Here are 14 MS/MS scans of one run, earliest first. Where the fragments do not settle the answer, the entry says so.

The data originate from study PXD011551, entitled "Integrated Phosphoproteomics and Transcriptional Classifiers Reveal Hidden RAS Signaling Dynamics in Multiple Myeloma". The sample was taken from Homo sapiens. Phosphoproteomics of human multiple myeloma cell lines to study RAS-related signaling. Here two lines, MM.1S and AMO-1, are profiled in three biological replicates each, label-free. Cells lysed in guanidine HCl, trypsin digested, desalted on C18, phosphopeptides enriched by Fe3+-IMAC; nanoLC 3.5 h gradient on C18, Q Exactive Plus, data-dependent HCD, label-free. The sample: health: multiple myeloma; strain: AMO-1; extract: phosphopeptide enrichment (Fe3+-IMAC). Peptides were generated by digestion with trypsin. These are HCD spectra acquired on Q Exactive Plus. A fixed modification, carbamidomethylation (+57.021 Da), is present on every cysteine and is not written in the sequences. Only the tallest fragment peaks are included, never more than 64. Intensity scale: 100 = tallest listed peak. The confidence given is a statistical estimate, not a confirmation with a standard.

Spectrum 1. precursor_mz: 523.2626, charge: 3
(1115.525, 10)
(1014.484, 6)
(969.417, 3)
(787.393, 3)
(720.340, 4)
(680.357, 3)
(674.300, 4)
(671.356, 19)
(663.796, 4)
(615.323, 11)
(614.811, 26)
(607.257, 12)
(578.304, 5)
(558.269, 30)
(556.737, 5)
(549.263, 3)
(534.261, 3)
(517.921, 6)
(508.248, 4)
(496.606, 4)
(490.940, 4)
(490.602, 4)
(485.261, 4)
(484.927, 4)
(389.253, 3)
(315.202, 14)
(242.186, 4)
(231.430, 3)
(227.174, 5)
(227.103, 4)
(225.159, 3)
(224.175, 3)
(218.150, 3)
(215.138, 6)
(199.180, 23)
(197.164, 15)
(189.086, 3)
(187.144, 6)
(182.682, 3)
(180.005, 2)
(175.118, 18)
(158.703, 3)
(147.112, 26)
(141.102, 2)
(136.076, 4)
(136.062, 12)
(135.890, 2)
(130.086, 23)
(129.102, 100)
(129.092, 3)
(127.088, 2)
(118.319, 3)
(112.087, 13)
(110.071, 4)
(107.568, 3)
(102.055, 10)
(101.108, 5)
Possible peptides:
#1 KLITSEEERS[+79.9663]PAK (probable, 90%)
#2 KLITS[+79.9663]EEERSPAK (unlikely, 5%)
Interpreted peaks for the leading candidate: {"147.112": "y1+", "218.150": "y2+", "315.202": "y3+", "556.737": "y9++", "607.257": "y10++", "663.796": "y11++", "720.340": "y12++", "242.186": "b2+", "129.102": "y1-H2O+", "130.086": "y1-NH3+", "1014.484": "y9-H3PO4+", "1115.525": "y10-H3PO4+", "558.269": "y10-H3PO4++", "614.811": "y11-H3PO4++", "671.356": "y12-H3PO4++", "224.175": "b2-H2O+", "225.159": "b2-NH3+", "578.304": "b10-H3PO4++", "101.108": "a1+", "490.602": "prec-H3PO4+++", "187.144": "int(IT-CO)", "189.086": "int(TS)", "199.180": "int(LI-CO)", "215.138": "int(IT)", "227.174": "int(LI)", "102.055": "immonium E", "112.087": "immonium R-NH3", "490.940": "prec-H3PO4+++ iso1"}

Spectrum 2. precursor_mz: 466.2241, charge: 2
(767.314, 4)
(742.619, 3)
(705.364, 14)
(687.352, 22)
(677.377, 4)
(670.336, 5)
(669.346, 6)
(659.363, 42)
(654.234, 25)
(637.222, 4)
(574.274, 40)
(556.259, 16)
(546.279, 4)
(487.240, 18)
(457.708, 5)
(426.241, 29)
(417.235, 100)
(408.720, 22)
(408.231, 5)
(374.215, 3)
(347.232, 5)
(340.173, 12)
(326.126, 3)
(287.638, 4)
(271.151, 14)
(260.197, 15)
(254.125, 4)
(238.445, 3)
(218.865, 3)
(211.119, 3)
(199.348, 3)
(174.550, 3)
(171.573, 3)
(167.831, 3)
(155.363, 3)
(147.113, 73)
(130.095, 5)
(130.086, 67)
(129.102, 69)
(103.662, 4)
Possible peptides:
#1 NRS[+79.9663]FSLK (probable, 95%)
Interpreted peaks: {"147.113": "y1+", "260.197": "y2+", "347.232": "y3+", "271.151": "b2+", "129.102": "y1-H2O+", "130.086": "y1-NH3+", "254.125": "b2-NH3+", "340.173": "b3-H3PO4+", "487.240": "b4-H3PO4+", "574.274": "b5-H3PO4+", "654.234": "b5-H2O+", "287.638": "b5-H3PO4++", "687.352": "b6-H3PO4+", "767.314": "b6-H2O+", "417.235": "prec-H3PO4++", "457.708": "prec-NH3++"}

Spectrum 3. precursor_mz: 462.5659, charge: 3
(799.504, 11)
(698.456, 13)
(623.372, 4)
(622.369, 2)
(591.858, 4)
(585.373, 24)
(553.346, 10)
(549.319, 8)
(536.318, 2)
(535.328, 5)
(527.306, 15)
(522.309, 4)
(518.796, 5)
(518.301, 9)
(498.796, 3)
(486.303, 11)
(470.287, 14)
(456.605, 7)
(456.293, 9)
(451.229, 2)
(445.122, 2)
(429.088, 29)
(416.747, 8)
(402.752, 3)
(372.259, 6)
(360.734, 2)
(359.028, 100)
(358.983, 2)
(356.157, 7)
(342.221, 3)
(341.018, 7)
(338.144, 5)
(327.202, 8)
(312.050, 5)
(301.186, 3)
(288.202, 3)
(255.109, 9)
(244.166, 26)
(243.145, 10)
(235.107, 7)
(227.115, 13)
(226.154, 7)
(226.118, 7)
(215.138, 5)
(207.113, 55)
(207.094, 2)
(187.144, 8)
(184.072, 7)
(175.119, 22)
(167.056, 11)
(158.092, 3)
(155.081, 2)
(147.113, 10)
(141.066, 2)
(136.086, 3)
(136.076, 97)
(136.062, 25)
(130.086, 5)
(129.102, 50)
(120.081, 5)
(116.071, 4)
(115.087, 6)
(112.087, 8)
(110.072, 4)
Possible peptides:
#1 AYGGS[+79.9663]ATIVNKPK (confident, 99%)
Interpreted peaks: {"147.113": "y1+", "244.166": "y2+", "372.259": "y3+", "486.303": "y4+", "585.373": "y5+", "698.456": "y6+", "799.504": "y7+", "235.107": "b2+", "129.102": "y1-H2O+", "130.086": "y1-NH3+", "226.154": "y2-H2O+", "470.287": "y9-H3PO4++", "498.796": "y10-H3PO4++", "527.306": "y11-H3PO4++", "207.113": "a2+", "327.202": "int(IVN)", "136.076": "immonium Y"}

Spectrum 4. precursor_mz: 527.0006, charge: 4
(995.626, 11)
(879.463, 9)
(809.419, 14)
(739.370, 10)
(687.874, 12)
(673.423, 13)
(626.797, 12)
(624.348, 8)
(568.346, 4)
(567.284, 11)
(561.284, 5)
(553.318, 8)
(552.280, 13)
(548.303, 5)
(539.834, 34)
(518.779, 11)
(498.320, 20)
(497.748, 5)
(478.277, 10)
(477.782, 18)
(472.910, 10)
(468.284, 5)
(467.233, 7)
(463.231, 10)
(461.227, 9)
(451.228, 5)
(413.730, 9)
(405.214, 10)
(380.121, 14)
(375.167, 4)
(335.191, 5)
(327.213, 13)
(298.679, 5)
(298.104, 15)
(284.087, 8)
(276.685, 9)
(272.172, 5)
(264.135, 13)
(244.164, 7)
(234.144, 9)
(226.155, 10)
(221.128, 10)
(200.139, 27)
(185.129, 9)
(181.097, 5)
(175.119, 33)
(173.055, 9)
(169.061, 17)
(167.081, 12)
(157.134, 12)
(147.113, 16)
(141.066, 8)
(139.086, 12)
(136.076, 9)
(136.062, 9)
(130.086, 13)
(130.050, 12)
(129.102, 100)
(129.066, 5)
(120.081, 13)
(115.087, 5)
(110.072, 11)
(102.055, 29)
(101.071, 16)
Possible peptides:
#1 EGEDGDQPTT[+79.9663]PPKPLKTSK (probable, 85%)
#2 something else (unlikely, 15%)
Interpreted peaks: {"147.113": "y1+", "234.144": "y2+", "335.191": "y3+", "673.423": "y6+", "995.626": "y9+", "498.320": "y9++", "687.874": "y12++", "809.419": "y14++", "129.102": "y1-H2O+", "130.086": "y1-NH3+", "539.834": "y10-H3PO4++", "169.061": "b2-H2O+", "298.104": "b3-H2O+", "102.055": "a1+", "380.121": "int(PTT[+79.9663])", "101.071": "immonium Q"}

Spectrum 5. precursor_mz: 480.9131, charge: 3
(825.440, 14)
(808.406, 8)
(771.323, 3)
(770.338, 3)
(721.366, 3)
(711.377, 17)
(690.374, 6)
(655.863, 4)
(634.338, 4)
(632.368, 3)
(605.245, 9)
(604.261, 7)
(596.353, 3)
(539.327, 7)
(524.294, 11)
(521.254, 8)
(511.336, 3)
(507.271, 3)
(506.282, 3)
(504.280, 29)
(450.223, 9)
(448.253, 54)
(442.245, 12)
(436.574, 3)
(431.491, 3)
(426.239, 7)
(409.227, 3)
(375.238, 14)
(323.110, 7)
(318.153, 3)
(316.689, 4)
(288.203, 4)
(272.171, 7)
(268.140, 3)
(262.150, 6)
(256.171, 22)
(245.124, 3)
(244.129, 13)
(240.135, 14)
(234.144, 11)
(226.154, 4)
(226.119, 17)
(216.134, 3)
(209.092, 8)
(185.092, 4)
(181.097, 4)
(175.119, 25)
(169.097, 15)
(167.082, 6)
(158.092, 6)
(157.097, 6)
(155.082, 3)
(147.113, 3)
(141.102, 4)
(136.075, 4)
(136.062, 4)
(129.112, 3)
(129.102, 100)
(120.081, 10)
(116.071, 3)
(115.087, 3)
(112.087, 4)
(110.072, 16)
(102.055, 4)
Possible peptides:
#1 RSLS[+79.9663]LGDKEISR (likely, 70%)
#2 RS[+79.9663]LSLGDKEISR (unlikely, 30%)
Interpreted peaks for the leading candidate: {"175.119": "y1+", "262.150": "y2+", "375.238": "y3+", "504.280": "y4+", "632.368": "y5+", "316.689": "y5++", "158.092": "y1-NH3+", "245.124": "y2-NH3+", "244.129": "y4-NH3++", "426.239": "b4-H3PO4+", "539.327": "b5-H3PO4+", "596.353": "b6-H3PO4+", "711.377": "b7-H3PO4+", "129.112": "a1+", "448.253": "prec-H3PO4+++", "102.055": "immonium E", "112.087": "immonium R-NH3"}

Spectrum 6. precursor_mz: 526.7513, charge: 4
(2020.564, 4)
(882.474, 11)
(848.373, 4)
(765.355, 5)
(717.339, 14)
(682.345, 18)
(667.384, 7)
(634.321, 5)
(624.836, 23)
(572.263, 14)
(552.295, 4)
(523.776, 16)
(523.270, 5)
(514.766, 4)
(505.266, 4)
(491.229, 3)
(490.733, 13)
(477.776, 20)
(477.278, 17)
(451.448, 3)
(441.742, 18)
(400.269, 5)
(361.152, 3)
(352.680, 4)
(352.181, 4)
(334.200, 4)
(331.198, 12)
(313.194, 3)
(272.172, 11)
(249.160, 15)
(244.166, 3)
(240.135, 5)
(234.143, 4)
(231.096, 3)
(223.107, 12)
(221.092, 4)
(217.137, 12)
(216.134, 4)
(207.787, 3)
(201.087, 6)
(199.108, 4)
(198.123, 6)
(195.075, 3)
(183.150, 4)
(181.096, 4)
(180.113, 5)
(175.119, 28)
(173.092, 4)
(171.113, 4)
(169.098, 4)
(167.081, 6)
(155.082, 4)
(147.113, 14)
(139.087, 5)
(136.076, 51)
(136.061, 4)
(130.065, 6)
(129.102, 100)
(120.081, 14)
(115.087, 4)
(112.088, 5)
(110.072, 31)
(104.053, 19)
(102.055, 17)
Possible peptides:
#1 KQTETEMLYGSAPRT[+79.9663]PSK (probable, 90%)
Interpreted peaks: {"147.113": "y1+", "234.143": "y2+", "331.198": "y3+", "765.355": "y6+", "490.733": "y9++", "572.263": "y10++", "717.339": "b6+", "848.373": "b7+", "129.102": "y1-H2O+", "216.134": "y2-H2O+", "667.384": "y6-H3PO4+", "334.200": "y6-H3PO4++", "882.474": "y9-H3PO4+", "441.742": "y9-H3PO4++", "523.270": "y10-H3PO4++", "240.135": "b2-NH3+", "102.055": "immonium E", "104.053": "immonium M", "112.088": "immonium R-NH3", "136.076": "immonium Y"}

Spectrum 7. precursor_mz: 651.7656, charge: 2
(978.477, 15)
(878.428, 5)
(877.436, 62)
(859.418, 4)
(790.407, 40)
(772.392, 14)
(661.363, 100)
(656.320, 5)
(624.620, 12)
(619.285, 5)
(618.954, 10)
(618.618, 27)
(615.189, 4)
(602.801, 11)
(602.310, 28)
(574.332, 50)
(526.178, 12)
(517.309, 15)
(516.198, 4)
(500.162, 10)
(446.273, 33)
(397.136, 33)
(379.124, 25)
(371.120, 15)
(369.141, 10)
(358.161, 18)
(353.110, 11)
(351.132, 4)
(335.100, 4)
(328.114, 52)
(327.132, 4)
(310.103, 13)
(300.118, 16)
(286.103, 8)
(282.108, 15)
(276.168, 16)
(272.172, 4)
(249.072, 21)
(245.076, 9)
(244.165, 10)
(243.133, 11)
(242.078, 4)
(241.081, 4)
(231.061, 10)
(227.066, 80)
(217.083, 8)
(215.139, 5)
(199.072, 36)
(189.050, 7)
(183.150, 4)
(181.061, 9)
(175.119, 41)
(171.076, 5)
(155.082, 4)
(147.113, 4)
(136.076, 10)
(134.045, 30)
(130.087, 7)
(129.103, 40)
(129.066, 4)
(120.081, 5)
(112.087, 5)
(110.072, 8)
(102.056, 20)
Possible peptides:
#1 [+42.0106]-S[+79.9663]DTSESGAGLTR (likely, 80%)
#2 [+42.0106]-SDT[+79.9663]SESGAGLTR (unlikely, 20%)
Interpreted peaks for the leading candidate: {"175.119": "y1+", "276.168": "y2+", "446.273": "y4+", "517.309": "y5+", "574.332": "y6+", "661.363": "y7+", "790.407": "y8+", "877.436": "y9+", "978.477": "y10+", "772.392": "y8-H2O+", "227.066": "b2-H3PO4+", "328.114": "b3-H3PO4+", "129.066": "int(GA)", "199.072": "int(DT-H2O)", "215.139": "int(LT)", "217.083": "int(DT)", "102.056": "immonium E", "112.087": "immonium R-NH3"}

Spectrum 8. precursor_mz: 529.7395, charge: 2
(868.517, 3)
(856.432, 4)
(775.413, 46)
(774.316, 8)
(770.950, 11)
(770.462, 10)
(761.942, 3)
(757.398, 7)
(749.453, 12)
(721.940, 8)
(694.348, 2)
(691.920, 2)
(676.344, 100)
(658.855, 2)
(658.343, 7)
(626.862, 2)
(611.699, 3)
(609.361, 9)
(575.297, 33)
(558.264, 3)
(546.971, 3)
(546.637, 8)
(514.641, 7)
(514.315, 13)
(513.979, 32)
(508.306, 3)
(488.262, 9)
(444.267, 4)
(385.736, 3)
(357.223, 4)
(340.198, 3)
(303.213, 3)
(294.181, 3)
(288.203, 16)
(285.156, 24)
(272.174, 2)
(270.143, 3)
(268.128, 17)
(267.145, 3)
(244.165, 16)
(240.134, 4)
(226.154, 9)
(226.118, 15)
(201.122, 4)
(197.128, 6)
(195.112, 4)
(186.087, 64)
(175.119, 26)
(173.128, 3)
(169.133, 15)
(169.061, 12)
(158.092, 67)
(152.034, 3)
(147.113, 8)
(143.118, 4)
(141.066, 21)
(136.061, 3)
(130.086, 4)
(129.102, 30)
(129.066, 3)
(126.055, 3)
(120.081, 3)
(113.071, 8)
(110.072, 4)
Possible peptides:
#1 NAVTSMS[+79.9663]IR (probable, 95%)
Interpreted peaks: {"175.119": "y1+", "288.203": "y2+", "774.316": "y6+", "186.087": "b2+", "285.156": "b3+", "357.223": "y3-H3PO4+", "488.262": "y4-H3PO4+", "575.297": "y5-H3PO4+", "676.344": "y6-H3PO4+", "775.413": "y7-H3PO4+", "169.061": "b2-NH3+", "267.145": "b3-H2O+", "268.128": "b3-NH3+", "158.092": "a2+", "173.128": "int(VT-CO)", "201.122": "int(VT)"}

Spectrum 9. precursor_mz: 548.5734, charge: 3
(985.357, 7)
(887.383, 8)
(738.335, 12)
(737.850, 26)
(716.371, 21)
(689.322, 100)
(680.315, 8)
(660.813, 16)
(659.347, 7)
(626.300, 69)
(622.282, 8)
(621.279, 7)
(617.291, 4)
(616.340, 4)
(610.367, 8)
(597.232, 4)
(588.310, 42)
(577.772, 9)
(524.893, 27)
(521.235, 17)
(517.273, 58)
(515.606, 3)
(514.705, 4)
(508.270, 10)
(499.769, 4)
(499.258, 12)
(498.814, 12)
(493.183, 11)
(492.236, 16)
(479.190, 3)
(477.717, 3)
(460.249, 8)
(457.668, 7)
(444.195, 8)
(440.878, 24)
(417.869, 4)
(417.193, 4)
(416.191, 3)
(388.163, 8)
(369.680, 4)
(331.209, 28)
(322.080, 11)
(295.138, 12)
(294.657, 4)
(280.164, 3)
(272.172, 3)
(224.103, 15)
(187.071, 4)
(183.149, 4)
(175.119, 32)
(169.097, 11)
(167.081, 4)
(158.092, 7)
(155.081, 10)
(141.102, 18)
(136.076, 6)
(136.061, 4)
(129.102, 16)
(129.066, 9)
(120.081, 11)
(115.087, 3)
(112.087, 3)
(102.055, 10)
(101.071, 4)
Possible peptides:
#1 KVEM[+15.9949]QGES[+79.9663]AGEQVR (probable, 85%)
#2 something else (unlikely, 15%)
Interpreted peaks: {"175.119": "y1+", "588.310": "y5+", "294.657": "y5++", "659.347": "y6+", "689.322": "b6+", "985.357": "b8+", "493.183": "b8++", "158.092": "y1-NH3+", "887.383": "b8-H3PO4+", "444.195": "b8-H3PO4++", "101.071": "immonium Q", "102.055": "immonium E", "112.087": "immonium R-NH3"}

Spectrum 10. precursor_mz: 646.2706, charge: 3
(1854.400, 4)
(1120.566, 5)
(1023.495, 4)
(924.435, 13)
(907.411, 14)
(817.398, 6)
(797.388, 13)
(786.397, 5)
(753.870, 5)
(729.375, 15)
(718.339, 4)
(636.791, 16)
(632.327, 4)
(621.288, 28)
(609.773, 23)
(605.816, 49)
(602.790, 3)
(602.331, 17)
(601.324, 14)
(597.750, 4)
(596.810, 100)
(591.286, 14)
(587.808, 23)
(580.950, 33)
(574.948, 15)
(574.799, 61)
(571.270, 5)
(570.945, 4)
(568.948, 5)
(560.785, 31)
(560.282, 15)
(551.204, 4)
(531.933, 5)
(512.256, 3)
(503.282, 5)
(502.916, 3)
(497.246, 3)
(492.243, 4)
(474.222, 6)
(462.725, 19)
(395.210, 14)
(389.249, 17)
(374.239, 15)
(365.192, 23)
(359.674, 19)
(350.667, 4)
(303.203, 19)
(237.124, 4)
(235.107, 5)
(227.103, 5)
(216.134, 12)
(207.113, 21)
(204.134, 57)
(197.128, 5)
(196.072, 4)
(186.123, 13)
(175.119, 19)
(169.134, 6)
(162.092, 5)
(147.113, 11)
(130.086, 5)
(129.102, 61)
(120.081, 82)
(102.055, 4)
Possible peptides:
#1 FSKEEPVS[+79.9663]S[+79.9663]GPEEAVGK (confident, 99%)
Interpreted peaks: {"147.113": "y1+", "204.134": "y2+", "303.203": "y3+", "374.239": "y4+", "503.282": "y5+", "632.327": "y6+", "729.375": "y7+", "365.192": "y7++", "786.397": "y8+", "235.107": "b2+", "492.243": "b4+", "621.288": "b5+", "718.339": "b6+", "359.674": "b6++", "129.102": "y1-H2O+", "130.086": "y1-NH3+", "186.123": "y2-H2O+", "609.773": "y12-H3PO4++", "350.667": "b6-H2O++", "207.113": "a2+", "474.222": "int(SKEE)", "102.055": "immonium E", "120.081": "immonium F"}

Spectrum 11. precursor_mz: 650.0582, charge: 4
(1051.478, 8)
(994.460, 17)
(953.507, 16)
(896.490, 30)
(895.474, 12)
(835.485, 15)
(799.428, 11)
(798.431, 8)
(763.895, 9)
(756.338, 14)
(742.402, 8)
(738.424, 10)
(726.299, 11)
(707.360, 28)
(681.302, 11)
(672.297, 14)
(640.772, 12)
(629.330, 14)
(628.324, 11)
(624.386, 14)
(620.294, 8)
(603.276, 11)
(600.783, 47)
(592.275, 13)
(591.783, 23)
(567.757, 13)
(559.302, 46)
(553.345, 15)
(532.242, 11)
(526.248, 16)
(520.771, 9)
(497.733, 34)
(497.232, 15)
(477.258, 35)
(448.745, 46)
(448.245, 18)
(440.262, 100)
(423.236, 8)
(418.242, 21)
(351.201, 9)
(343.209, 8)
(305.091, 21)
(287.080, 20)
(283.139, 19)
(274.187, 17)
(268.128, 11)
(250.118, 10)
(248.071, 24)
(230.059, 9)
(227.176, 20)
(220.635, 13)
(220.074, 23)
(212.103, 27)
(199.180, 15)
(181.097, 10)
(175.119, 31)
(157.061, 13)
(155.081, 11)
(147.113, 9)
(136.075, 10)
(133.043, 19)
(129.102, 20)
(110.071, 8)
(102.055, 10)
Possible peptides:
#1 AS[+79.9663]PGHSPHYFAASSPTSPNALPPAR (possible, 45%)
#2 ASPGHS[+79.9663]PHYFAASSPTSPNALPPAR (possible, 40%)
Interpreted peaks for the leading candidate: {"175.119": "y1+", "343.209": "y3+", "440.262": "y4+", "220.635": "y4++", "553.345": "y5+", "624.386": "y6+", "738.424": "y7+", "835.485": "y8+", "418.242": "y8++", "423.236": "y4-NH3+", "532.242": "b10-H3PO4++", "567.757": "b11-H3PO4++", "603.276": "b12-H3PO4++", "283.139": "int(PNA)", "497.232": "int(PTSPN)", "110.071": "immonium H", "136.075": "immonium Y"}

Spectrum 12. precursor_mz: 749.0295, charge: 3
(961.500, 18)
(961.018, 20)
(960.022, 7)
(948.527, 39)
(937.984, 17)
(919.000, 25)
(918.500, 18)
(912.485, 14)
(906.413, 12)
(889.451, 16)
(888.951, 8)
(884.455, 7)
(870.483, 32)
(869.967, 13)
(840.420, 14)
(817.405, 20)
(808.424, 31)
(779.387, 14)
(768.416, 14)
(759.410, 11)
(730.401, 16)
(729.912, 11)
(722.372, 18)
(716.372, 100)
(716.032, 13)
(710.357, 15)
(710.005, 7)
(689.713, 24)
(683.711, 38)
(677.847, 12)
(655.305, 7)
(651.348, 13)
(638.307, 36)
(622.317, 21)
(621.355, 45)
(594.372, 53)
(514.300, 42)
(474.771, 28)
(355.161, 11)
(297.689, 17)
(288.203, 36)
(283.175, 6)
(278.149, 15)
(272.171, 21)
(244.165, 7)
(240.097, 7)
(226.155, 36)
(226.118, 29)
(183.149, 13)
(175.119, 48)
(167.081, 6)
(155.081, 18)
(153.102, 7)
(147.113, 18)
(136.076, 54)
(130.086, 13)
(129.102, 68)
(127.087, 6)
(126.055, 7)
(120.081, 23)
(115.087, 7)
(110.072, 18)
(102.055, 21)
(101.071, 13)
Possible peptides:
#1 KPGPPLSPEIRS[+79.9663]PAGS[+79.9663]PELR (likely, 80%)
#2 KPGPPLS[+79.9663]PEIRSPAGS[+79.9663]PELR (unlikely, 5%)
Interpreted peaks for the leading candidate: {"175.119": "y1+", "288.203": "y2+", "514.300": "y4+", "906.413": "y8+", "226.155": "b2+", "283.175": "b3+", "808.424": "y8-H3PO4+", "779.387": "y14-H3PO4++", "884.455": "y16-H3PO4++", "621.355": "b12-H3PO4++", "710.357": "b13-NH3++", "817.405": "b16-H3PO4++", "716.372": "prec-H3PO4+++", "226.118": "int(PAG)", "102.055": "immonium E"}

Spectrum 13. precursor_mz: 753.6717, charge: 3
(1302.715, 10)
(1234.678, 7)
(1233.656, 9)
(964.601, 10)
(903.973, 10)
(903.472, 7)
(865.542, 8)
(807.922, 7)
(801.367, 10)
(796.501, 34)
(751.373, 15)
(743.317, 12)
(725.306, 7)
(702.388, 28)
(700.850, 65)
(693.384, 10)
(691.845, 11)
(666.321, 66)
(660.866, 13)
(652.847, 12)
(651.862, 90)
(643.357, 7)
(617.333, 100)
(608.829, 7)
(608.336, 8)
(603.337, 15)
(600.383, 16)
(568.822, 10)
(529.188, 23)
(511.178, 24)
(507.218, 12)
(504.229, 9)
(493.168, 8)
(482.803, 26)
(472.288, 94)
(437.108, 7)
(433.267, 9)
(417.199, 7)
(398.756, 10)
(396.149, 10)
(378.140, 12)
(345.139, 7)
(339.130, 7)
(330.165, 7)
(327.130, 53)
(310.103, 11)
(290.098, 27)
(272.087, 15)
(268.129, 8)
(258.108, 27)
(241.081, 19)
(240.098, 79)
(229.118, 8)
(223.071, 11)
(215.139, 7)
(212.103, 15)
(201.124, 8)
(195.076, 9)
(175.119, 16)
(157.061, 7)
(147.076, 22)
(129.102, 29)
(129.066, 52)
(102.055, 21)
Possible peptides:
#1 EQSSDLT[+79.9663]PSGDVS[+79.9663]PVKPLSR (likely, 70%)
#2 EQSSDLTPS[+79.9663]GDVS[+79.9663]PVKPLSR (unlikely, 30%)
Interpreted peaks for the leading candidate: {"175.119": "y1+", "472.288": "y4+", "600.383": "y5+", "796.501": "y7+", "398.756": "y7++", "258.108": "b2+", "345.139": "b3+", "433.267": "y8-H3PO4++", "964.601": "y9-H3PO4+", "482.803": "y9-H3PO4++", "568.822": "y11-H3PO4++", "660.866": "y13-H3PO4++", "700.850": "y13-H2O++", "751.373": "y14-H3PO4++", "807.922": "y15-H3PO4++", "240.098": "b2-H2O+", "241.081": "b2-NH3+", "327.130": "b3-H2O+", "529.188": "b5-H2O+", "743.317": "b7-H3PO4+", "102.055": "a1+", "201.124": "int(LS)", "229.118": "int(DL)", "272.087": "int(SSD-H2O)", "290.098": "int(SSD)"}

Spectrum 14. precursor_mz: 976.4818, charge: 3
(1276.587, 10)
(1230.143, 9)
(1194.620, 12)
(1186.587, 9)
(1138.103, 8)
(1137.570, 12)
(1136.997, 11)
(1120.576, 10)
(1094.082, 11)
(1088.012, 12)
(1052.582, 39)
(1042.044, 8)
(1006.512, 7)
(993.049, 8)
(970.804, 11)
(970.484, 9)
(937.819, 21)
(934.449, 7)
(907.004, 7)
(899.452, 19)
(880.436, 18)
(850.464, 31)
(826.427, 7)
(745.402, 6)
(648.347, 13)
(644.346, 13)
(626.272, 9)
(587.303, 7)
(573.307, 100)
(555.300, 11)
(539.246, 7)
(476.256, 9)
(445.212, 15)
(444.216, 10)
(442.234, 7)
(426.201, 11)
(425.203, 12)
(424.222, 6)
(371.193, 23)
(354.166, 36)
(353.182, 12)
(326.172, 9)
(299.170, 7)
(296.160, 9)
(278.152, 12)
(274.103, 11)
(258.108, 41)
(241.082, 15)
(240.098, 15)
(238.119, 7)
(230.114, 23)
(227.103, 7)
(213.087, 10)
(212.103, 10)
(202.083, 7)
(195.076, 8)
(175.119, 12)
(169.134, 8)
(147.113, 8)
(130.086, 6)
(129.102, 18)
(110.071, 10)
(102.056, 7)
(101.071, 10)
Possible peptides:
#1 QELANSSDATLPDRPLS[+79.9663]PPLTAPPTMK (confident, 99%)
Interpreted peaks: {"147.113": "y1+", "278.152": "y2+", "476.256": "y4+", "573.307": "y5+", "644.346": "y6+", "745.402": "y7+", "1052.582": "y10+", "899.452": "y16++", "1006.512": "y18++", "1042.044": "y19++", "1186.587": "y22++", "258.108": "b2+", "371.193": "b3+", "442.234": "b4+", "129.102": "y1-H2O+", "130.086": "y1-NH3+", "555.300": "y5-H2O+", "850.464": "y16-H3PO4++", "907.004": "y17-H3PO4++", "993.049": "y19-H3PO4++", "1094.082": "y21-H3PO4++", "1194.620": "y23-H3PO4++", "1230.143": "y24-H3PO4++", "240.098": "b2-H2O+", "241.082": "b2-NH3+", "353.182": "b3-H2O+", "354.166": "b3-NH3+", "424.222": "b4-H2O+", "425.203": "b4-NH3+", "539.246": "b5-NH3+", "626.272": "b6-NH3+", "101.071": "a1+", "230.114": "a2+", "970.484": "prec-H2O+++", "970.804": "prec-NH3+++", "202.083": "int(NS)", "213.087": "int(PD)", "274.103": "int(SDA)", "296.160": "int(PPT)", "299.170": "int(LAN)", "326.172": "int(LPD)", "102.056": "immonium E"}